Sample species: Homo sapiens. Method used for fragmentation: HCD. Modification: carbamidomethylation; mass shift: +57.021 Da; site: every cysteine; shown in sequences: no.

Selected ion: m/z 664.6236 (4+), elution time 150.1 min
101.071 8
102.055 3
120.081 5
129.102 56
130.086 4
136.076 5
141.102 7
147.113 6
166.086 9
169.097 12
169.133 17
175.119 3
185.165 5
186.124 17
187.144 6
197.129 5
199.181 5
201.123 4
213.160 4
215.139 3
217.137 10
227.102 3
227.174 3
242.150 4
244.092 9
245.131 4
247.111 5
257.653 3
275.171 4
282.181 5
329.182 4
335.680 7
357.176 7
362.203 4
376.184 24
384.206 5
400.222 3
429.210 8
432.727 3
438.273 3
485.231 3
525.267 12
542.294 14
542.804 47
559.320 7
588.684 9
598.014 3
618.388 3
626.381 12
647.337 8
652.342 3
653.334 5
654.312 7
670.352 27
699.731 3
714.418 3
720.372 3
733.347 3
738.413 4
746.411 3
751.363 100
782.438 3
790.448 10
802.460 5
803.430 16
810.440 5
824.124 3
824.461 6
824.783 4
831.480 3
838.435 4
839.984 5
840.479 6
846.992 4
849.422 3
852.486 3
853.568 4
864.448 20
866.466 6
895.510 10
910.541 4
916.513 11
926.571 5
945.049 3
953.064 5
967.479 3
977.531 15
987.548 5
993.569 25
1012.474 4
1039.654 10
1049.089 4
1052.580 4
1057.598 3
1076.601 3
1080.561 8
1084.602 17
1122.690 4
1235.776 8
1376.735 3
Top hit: GKGGEIQPVSVKVGDKVLLPEYGGTK, probability 0.99
Molecular formula: C119H199N31O37
Bond coverage: 17 of 25
Protein: 10 kDa heat shock protein, mitochondrial (HSPE1, P61604)
Residues: 55-80
Taxon: Homo sapiens
Observed mass: 2654.465 Da
Annotation: {"101.071": "immonium Q", "102.055": "immonium E", "129.102": "y(1)-H2O", "130.086": "y(1)-NH3", "136.076": "immonium Y", "147.113": "y(1)", "169.097": "b(2)-NH3", "169.133": "int. PV-CO", "185.165": "int. VL-CO", "186.124": "b(2)", "197.129": "int. PV", "199.181": "int. LL-CO", "213.160": "int. VL", "227.102": "int. PE", "227.174": "int. LL", "242.150": "int. IQ", "244.092": "int. GGE", "335.680": "b(7)(2+)", "357.176": "int. GGEI", "362.203": "y(4)", "376.184": "y(7)(2+)", "384.206": "b(8)(2+)", "400.222": "int. KVGD", "429.210": "b(5)", "432.727": "y(8)(2+)", "438.273": "int. IQPV", "525.267": "y(5)", "542.294": "b(6)", "598.014": "b(18)(3+)", "652.342": "b(7)-H2O", "654.312": "y(6)", "670.352": "b(7)", "733.347": "y(7)-H2O", "738.413": "y(14)(2+)", "751.363": "y(7)", "790.448": "b(16)(2+)", "802.460": "y(15)(2+)", "824.124": "y(24)(3+)", "824.461": "y(24)(3+)+i", "839.984": "b(17)(2+)", "840.479": "b(17)(2+)+i", "864.448": "y(8)", "866.466": "b(9)", "895.510": "y(17)(2+)", "945.049": "y(18)(2+)", "953.064": "b(19)(2+)", "977.531": "y(9)", "993.569": "y(19)(2+)", "1049.089": "y(20)-NH3(2+)", "1052.580": "b(11)", "1057.598": "y(20)(2+)", "1076.601": "y(10)", "1376.735": "y(13)"}